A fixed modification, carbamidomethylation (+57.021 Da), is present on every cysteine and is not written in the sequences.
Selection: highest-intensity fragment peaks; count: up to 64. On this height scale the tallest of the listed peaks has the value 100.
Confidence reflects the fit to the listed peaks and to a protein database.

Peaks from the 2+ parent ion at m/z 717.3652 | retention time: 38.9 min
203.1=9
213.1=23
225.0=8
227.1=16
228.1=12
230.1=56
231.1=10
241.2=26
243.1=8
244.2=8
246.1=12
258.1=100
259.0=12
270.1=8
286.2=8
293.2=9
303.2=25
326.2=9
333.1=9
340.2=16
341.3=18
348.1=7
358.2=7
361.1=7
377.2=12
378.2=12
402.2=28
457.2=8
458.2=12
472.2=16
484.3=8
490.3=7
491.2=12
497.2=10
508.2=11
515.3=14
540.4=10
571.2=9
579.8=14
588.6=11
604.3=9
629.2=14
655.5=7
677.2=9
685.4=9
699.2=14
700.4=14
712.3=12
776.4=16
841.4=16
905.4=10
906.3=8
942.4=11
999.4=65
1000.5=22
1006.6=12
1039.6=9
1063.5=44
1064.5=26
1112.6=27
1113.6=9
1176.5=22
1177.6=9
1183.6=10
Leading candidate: WAIGTEM[Oxidation]NLVQR
Probability correct: 99%
PTMs: oxidation on M7 | Molecular formula: C62H100N18O19S | Precursor mass error: +1.8 ppm | Organism: Bacillus subtilis | Measured neutral mass: 1432.716 Da
Annotation: [(230.1, "a2"), (258.1, "b2"), (286.2, "y2-NH3"), (303.2, "y2"), (402.2, "y3"), (497.2, "y4-H2O"), (515.3, "y4"), (629.2, "y5"), (776.4, "y6"), (905.4, "y7"), (1006.6, "y8"), (1063.5, "y9"), (1064.5, "y9 isotope"), (1176.5, "y10"), (1177.6, "y10 isotope")]

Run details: Origin (species): Bacillus subtilis subsp. subtilis NCIB 3610 = ATCC 6051 = DSM 10. The sample: strain: NCIB 3610; material: pellicle biofilm cells; time: 32 h. The digest was prepared with trypsin. The method of fragmentation was HCD. Expect fragment mass errors of up to 0.5 m/z.